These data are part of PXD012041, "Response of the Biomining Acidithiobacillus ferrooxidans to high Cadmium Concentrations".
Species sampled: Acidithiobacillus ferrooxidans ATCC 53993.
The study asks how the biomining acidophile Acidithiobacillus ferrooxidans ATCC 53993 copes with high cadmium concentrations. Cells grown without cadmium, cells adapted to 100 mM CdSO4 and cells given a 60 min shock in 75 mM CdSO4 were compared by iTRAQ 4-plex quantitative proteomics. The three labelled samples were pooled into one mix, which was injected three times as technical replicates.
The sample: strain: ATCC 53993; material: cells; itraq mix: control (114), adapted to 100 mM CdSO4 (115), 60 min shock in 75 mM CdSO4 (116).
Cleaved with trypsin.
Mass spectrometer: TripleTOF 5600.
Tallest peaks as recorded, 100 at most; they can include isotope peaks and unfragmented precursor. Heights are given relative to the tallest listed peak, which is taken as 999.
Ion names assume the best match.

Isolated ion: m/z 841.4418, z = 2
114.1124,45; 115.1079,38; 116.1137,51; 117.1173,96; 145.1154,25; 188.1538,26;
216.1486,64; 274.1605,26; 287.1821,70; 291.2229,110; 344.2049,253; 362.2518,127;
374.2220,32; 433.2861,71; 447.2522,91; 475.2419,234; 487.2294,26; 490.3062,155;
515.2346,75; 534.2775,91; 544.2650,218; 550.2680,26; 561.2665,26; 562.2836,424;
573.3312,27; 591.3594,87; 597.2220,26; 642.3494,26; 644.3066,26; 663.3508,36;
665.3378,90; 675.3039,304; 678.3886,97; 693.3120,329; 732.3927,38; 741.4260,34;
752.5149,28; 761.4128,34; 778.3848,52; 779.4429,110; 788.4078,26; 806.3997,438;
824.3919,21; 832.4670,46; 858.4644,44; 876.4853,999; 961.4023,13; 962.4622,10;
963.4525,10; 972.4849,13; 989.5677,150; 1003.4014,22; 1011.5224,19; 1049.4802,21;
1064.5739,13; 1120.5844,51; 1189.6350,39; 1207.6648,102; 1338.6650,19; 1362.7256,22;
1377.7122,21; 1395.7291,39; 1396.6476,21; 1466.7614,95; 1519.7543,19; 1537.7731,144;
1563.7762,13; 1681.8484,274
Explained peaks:
mz,ion
362.2518,y2
433.2861,y3
490.3062,y4
591.3594,y5
678.3886,y6
779.4429,y7
876.4853,y8
989.5677,y9
1207.6648,y11
1338.6650,y12
1395.7291,y13
1466.7614,y14
216.1486,b1
287.1821,b2
344.2049,b3
475.2419,b4
562.2836,b5
693.3120,b6
806.3997,b7
761.4128,y7-H2O
858.4644,y8-H2O
1189.6350,y11-H2O
1377.7122,y13-H2O
544.2650,b5-H2O
675.3039,b6-H2O
188.1538,a1
447.2522,a4
534.2775,a5
114.1124,reporter
115.1079,reporter
116.1137,reporter
117.1173,reporter
Match: [+144.1021]-AAGMSMIPTSTGAAK[+144.1021] 0.99
Modifications: an iTRAQ 4-plex tag on the N-terminus and an iTRAQ 4-plex tag on K15
Chemical formula: C65[13C]6H124N18[15N]2O22S2
Monoisotopic mass: 1680.8782 Da
Mass error: -5.5 ppm
Explained intensity: 77%
Residues the ladder does not order: A14-K15